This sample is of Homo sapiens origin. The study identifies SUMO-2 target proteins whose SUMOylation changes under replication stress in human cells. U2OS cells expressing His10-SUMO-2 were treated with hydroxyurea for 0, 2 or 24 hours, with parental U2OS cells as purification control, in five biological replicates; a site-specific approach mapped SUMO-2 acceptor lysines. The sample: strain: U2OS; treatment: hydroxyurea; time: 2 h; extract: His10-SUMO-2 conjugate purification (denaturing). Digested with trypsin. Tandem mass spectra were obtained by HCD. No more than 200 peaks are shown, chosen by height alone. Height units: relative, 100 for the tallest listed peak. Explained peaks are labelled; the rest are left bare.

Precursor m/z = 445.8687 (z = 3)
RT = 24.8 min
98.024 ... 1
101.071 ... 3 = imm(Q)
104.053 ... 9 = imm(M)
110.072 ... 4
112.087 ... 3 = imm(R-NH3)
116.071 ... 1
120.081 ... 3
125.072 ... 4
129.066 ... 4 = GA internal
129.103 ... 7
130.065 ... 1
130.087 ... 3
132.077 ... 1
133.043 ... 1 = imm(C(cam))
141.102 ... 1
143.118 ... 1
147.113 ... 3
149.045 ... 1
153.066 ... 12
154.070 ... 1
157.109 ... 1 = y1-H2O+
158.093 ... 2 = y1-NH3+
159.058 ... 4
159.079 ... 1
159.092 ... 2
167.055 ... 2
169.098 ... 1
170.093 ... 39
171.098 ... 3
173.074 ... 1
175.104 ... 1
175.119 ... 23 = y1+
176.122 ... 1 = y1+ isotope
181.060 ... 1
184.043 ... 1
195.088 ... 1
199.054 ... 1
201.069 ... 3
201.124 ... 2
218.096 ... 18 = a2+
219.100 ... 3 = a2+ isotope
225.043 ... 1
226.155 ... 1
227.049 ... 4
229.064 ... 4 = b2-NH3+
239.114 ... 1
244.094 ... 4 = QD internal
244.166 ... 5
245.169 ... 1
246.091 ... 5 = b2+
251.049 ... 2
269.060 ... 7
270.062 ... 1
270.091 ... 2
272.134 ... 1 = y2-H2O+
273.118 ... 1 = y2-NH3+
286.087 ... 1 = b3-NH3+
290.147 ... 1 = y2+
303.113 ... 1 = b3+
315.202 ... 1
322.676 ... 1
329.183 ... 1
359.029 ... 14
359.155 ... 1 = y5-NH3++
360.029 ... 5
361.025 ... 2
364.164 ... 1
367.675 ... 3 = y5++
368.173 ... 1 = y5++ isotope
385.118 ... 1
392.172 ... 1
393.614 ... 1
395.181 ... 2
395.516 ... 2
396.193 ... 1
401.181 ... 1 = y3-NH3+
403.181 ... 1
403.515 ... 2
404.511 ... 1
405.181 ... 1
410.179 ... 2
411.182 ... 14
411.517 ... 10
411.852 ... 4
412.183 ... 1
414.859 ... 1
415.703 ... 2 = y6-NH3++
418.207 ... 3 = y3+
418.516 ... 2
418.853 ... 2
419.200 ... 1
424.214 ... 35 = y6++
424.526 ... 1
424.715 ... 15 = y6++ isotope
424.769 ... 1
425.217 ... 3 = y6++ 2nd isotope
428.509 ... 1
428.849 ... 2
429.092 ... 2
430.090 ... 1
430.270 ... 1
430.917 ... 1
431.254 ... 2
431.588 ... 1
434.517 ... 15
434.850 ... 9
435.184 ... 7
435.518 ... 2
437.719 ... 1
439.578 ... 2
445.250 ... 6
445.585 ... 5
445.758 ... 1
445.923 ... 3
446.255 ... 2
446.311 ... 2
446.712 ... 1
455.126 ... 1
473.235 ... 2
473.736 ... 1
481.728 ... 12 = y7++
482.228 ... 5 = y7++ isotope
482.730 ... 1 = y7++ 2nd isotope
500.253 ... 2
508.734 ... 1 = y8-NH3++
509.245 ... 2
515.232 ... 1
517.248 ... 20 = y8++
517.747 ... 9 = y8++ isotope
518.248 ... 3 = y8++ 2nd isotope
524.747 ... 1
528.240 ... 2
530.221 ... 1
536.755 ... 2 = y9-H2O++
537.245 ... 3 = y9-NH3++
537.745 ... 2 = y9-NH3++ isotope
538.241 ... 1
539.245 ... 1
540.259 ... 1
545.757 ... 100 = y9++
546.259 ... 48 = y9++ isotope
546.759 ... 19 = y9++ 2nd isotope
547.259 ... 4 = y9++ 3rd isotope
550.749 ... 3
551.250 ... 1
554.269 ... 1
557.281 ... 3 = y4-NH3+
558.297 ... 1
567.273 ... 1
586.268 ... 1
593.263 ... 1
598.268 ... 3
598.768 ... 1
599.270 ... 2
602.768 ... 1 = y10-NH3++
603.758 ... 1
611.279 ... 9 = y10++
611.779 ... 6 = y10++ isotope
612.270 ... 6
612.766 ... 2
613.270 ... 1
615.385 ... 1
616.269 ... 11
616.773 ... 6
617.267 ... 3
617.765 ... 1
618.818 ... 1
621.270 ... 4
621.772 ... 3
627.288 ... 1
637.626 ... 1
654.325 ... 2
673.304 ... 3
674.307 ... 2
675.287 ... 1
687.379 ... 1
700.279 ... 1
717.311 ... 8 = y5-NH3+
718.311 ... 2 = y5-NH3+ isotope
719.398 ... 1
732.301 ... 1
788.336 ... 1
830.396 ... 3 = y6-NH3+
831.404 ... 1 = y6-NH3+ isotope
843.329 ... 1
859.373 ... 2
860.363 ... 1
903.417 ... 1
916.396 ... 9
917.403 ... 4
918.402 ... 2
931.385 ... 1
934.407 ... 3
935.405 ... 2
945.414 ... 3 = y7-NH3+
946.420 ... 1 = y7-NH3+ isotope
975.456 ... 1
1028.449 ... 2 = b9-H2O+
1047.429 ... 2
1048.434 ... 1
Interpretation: NMGADLC(cam)RQDR (confidence 99%)
Molecular formula: C50H86N20O19S2 | Theoretical neutral mass: 1334.5820 Da | Matched intensity: 53% | From protein: Procollagen-lysine,2-oxoglutarate 5-dioxygenase 1 (PLOD1, Q02809) | Protein positions: 363-373 | Species: Homo sapiens | Precursor neutral mass: 1334.584 Da | Residues the ladder does not order: C7-R8